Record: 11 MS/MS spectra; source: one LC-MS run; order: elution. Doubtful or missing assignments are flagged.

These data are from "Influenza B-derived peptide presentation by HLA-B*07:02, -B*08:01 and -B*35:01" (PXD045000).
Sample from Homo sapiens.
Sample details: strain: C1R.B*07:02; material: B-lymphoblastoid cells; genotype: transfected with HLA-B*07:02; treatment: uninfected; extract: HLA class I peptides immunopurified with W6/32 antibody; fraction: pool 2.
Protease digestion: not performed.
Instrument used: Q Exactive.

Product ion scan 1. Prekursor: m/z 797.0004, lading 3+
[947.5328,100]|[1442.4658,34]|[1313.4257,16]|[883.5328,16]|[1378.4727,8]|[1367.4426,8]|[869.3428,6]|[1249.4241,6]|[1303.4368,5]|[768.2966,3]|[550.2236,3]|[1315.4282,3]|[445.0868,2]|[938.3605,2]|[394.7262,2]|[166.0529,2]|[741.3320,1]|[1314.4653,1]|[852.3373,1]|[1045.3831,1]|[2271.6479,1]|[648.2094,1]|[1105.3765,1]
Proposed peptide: no reliable match
Measured neutral mass: 2387.979 Da

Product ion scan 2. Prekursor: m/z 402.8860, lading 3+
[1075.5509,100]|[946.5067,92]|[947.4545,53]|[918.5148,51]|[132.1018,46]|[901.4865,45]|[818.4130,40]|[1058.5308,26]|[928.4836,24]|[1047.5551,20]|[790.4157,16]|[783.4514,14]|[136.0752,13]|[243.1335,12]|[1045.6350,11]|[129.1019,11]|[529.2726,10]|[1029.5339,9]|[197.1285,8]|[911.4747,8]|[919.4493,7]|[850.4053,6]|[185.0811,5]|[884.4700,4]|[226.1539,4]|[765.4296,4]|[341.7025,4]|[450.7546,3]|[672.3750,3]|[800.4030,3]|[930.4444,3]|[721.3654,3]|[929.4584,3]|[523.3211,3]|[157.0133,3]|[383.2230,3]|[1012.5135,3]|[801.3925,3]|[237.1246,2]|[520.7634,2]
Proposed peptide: KPKRGDTYEL [90%]
Measured neutral mass: 1205.636 Da
Marked peaks: y1 (132.1018); immonium Y (136.0752); b2 (226.1539); y2-H2O (243.1335); b6 2+ (341.7025); b7-H2O 2+ (383.2230); b9-H2O 2+ (529.2726); b7-H2O (765.4296); b7 (783.4514); a8 (918.5148); b8 (946.5067); a9 (1047.5551); b9-NH3 (1058.5308); b9 (1075.5509)

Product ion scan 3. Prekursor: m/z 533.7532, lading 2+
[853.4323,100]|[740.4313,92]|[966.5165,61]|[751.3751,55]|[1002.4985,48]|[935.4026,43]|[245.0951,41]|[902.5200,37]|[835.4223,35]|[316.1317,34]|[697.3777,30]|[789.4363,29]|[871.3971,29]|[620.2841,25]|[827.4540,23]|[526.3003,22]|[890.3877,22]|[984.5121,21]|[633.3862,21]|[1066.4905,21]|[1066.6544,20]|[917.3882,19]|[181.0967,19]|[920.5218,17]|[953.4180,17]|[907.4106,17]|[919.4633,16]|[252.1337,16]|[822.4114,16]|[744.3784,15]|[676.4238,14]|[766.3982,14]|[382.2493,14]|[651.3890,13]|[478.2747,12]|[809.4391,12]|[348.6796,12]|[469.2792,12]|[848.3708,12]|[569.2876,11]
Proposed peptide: unidentified
Measured neutral mass: 1065.492 Da

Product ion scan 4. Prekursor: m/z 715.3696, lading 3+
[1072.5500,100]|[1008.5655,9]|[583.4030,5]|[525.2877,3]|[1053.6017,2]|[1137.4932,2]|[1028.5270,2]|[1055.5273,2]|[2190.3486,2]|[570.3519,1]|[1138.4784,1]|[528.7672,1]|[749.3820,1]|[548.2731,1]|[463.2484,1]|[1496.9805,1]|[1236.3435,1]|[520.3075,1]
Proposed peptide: not identified
Measured neutral mass: 2143.087 Da

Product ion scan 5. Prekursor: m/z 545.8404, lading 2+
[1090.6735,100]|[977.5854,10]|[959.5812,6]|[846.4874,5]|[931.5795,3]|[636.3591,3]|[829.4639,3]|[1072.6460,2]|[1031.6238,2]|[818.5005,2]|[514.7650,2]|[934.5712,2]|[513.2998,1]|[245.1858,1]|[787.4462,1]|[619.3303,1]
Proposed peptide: RPRPEPLII [90%]
Measured neutral mass: 1089.666 Da
Marked peaks: y2 (245.1858); b5-NH3 (619.3303); b5 (636.3591); a7 (818.5005); b7-NH3 (829.4639); b7 (846.4874); a8 (931.5795); y8 (934.5712); b8 (959.5812); p (1090.6735)

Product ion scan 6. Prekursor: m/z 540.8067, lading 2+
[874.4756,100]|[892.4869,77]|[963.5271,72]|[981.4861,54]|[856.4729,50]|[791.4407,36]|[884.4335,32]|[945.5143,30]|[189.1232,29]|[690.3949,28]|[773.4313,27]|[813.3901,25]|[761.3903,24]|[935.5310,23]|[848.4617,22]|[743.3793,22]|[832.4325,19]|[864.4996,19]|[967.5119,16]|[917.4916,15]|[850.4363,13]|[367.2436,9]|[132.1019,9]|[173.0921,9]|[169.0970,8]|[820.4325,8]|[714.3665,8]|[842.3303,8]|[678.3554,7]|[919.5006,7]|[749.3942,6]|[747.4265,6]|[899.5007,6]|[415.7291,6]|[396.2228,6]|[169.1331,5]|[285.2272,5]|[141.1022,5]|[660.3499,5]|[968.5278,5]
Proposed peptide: LPRPPETTAV [95%]
Measured neutral mass: 1079.599 Da
Marked peaks: int TA (173.0921); y2 (189.1232); b3 (367.2436); b7 2+ (396.2228); int PRPPET (678.3554); b6 (690.3949); y7 (714.3665); b7-H2O (773.4313); b7 (791.4407); b8-H2O (874.4756); b8 (892.4869); a9 (935.5310); b9-H2O (945.5143); b9 (963.5271); y9 (967.5119)

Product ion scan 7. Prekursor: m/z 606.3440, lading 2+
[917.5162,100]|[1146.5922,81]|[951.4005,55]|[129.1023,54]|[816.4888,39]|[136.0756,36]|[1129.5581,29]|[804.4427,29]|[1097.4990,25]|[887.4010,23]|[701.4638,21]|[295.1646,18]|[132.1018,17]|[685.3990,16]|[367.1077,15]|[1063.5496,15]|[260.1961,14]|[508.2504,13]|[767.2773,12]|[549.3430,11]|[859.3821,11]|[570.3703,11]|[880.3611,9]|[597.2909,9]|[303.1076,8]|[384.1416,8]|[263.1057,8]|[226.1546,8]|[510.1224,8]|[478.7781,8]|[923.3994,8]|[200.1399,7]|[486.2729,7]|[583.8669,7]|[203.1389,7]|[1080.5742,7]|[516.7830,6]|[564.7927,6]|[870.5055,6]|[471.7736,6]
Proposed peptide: KPHSPVTGLYL [80%]
Measured neutral mass: 1210.673 Da
Marked peaks: y1 (132.1018); immonium Y (136.0756); b2 (226.1546); y2 (295.1646); b8 (804.4427); b9 (917.5162); b10-NH3 (1063.5496); b10 (1080.5742)

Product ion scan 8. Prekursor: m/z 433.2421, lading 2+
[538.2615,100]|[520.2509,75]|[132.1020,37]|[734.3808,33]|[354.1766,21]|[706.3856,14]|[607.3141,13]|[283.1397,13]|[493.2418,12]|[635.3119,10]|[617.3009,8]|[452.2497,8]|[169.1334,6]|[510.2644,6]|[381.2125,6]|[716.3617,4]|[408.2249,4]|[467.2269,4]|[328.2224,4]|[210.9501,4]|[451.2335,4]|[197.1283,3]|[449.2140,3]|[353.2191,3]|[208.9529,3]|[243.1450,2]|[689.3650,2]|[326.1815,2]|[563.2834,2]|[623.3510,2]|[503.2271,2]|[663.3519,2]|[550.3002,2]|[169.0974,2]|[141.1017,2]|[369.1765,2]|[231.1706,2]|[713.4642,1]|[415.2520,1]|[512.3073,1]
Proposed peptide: APGQPSPVL [90%]
Measured neutral mass: 864.470 Da
Marked peaks: y1 (132.1020); a2 (141.1017); b2 (169.0974); int PV-CO (169.1334); int PV (197.1283); y2 (231.1706); int PGQ (283.1397); a4 (326.1815); y3 (328.2224); b4 (354.1766); int PSPV (381.2125); y4 (415.2520); b5 (451.2335); int PGQPS (467.2269); a6 (510.2644); y5 (512.3073); b6-H2O (520.2509); b6 (538.2615); b7-H2O (617.3009); b7 (635.3119); a8 (706.3856); b8-H2O (716.3617); b8 (734.3808)

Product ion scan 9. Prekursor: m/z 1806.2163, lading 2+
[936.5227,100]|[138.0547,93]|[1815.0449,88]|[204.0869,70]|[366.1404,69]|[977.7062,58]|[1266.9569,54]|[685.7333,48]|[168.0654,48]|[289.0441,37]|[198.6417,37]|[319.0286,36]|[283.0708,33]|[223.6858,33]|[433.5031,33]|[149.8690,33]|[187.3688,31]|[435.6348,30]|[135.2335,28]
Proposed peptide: no confident match
Measured neutral mass: 3610.418 Da

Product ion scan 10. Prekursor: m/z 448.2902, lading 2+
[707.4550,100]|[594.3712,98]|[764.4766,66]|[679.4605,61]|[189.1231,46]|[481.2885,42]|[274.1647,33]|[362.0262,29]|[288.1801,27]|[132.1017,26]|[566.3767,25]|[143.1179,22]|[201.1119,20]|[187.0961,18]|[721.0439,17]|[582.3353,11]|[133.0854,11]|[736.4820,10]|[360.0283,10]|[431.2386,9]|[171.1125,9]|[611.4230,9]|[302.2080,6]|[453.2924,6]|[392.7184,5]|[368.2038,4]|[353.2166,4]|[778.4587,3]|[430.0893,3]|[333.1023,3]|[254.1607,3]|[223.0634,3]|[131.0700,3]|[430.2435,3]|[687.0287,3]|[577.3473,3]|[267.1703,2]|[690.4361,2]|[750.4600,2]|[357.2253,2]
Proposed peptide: RPNIILGL [55%]; alternatively RPNLLLGL [35%]
The I/L forms fit the peaks equally well.
Measured neutral mass: 894.566 Da
Marked peaks, taking the likeliest candidate: y1 (132.1017); y2-H2O (171.1125); y2 (189.1231); b2 (254.1607); y3 (302.2080); b3 (368.2038); a4 (453.2924); b4 (481.2885); a5 (566.3767); b5-NH3 (577.3473); b5 (594.3712); a6 (679.4605); b6 (707.4550); a7 (736.4820); b7 (764.4766)

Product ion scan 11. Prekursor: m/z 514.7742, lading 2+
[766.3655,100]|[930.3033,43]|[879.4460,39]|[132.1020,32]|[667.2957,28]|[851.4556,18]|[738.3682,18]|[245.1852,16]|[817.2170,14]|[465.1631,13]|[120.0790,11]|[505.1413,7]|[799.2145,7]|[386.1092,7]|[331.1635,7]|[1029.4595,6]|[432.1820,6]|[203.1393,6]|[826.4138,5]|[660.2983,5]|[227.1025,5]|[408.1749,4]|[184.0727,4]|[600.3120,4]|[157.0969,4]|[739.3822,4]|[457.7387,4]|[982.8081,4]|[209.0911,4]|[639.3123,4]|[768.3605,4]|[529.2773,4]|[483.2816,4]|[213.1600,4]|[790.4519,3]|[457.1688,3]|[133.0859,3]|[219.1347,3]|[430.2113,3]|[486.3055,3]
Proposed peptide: unknown
Measured neutral mass: 1027.534 Da